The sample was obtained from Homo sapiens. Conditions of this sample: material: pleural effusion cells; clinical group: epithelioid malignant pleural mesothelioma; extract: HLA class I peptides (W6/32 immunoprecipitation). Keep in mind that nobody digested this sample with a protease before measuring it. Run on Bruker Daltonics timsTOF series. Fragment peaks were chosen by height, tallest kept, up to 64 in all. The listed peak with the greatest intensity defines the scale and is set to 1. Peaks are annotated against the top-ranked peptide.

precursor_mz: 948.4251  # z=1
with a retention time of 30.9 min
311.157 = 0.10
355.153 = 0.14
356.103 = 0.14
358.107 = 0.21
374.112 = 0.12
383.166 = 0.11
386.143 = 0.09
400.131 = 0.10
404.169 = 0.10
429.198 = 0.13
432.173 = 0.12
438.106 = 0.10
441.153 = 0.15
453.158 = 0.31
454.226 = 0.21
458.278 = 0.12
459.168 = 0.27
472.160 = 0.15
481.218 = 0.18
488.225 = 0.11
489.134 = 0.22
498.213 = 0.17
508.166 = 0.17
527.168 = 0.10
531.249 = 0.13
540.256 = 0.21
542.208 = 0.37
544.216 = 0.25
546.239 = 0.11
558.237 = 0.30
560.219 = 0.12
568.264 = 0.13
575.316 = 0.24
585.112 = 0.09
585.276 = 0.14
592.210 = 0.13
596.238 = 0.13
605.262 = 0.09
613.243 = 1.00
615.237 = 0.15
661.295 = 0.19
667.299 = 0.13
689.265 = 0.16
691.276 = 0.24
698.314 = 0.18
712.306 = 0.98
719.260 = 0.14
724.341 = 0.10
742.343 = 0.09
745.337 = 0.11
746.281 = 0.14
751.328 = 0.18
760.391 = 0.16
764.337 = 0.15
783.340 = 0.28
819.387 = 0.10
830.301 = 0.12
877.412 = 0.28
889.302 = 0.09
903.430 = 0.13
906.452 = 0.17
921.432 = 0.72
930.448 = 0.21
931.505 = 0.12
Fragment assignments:
355.153,int DPAA
374.112,b3
453.158,b4-H2O
542.208,b5
575.316,y6
613.243,b6
712.306,b7
783.340,b8
819.387,y8
First choice: EEDPAAVAF
Estimated probability: 99%
Modifications: none; Protein match: Interleukin-10 receptor subunit alpha (IL10RA, Q13651); Location: 435-443; Organism: Homo sapiens; Order not fixed by the main ion series: E2-D3, P4-A5